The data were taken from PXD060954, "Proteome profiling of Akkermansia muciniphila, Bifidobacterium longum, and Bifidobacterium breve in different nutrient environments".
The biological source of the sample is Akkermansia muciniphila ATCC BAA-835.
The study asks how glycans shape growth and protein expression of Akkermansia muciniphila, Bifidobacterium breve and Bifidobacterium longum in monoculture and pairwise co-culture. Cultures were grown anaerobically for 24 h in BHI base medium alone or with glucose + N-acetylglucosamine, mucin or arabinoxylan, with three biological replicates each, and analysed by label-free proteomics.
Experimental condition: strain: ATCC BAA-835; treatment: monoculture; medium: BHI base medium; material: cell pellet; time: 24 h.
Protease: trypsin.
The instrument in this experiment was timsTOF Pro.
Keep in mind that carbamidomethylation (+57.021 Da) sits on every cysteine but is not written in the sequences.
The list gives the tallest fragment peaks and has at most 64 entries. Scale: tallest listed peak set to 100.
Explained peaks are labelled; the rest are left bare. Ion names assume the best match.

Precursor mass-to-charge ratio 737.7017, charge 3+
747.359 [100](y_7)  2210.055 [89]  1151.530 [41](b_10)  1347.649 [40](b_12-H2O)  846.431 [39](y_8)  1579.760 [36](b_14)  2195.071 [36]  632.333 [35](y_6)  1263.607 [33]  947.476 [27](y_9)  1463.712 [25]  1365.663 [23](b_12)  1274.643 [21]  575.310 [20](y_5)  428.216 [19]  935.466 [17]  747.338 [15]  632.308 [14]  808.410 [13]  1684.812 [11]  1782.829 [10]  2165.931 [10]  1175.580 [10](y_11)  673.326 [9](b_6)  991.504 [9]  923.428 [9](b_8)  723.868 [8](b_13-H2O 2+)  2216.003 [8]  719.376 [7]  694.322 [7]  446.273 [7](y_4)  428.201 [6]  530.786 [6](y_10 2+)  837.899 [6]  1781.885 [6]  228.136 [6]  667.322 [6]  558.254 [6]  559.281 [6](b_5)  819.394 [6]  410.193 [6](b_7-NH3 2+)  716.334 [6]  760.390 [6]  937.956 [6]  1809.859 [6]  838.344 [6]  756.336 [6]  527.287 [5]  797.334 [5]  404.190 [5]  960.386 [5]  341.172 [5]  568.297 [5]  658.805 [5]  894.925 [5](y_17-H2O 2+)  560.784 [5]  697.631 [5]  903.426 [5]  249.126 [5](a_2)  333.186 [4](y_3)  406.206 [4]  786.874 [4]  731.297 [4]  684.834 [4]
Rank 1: FEKPGNYSIDLTVDGELASR (very strong)
Formula: C97H151N25O34; Monoisotopic mass: 2210.0855 Da; Precursor mass error: -1.0 ppm; Matched intensity: 47%; Bonds covered: 12 of 19; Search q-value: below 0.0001; Taxon: Akkermansia muciniphila; Observed mass: 2210.083 Da